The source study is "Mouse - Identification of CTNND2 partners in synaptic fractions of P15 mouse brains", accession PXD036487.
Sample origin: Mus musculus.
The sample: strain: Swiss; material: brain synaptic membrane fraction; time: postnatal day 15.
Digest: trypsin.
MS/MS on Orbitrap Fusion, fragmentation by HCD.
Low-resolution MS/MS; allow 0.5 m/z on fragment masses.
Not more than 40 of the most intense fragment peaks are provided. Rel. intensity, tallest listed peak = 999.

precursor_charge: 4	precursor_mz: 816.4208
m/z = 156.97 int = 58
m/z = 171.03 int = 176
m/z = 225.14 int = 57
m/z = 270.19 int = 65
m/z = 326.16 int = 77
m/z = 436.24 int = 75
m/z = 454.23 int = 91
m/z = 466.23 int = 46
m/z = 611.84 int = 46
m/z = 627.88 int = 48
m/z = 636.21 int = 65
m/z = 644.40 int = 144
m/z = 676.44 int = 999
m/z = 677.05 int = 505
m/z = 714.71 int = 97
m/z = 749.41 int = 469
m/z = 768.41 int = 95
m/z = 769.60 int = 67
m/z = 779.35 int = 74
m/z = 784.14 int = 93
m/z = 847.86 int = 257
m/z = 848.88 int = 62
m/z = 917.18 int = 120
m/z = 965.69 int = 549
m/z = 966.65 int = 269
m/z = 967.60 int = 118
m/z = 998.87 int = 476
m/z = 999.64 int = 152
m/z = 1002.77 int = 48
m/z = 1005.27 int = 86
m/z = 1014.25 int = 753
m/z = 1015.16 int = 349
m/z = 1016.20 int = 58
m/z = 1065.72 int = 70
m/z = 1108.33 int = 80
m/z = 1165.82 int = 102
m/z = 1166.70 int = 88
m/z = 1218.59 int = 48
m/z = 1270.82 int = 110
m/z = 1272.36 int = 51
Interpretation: VAVPTGPTPLDSTPPGGGPHPLTGQEEARAVEK (fairly confident)
Modifications: none; Chemical formula: C142H228N40O48; Share of listed intensity explained: 58%; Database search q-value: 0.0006; From protein: Ubiquitin carboxyl-terminal hydrolase 19 (Usp19, Q3UJD6); Position in protein: 437-469; Observed mass: 3261.654 Da; Residues the ladder does not order: V1-A2, P4-T8, P9-L10, S12-T13, G16-H20, P21-Q25, E26-K33
Interpreted peaks: 171.03: b2, 270.19: b3, 466.23: y8^2, 611.84: y18^3, 644.40: y19^3, 676.44: y20^3, 714.71: y13^2, 847.86: y25^3, 917.18: y18^2, 965.69: y19^2, 998.87: y30^3, 1005.27: y20-18^2, 1014.25: y20^2, 1108.33: y22^2, 1165.82: y23^2, 1218.59: b13-18, 1270.82: y25^2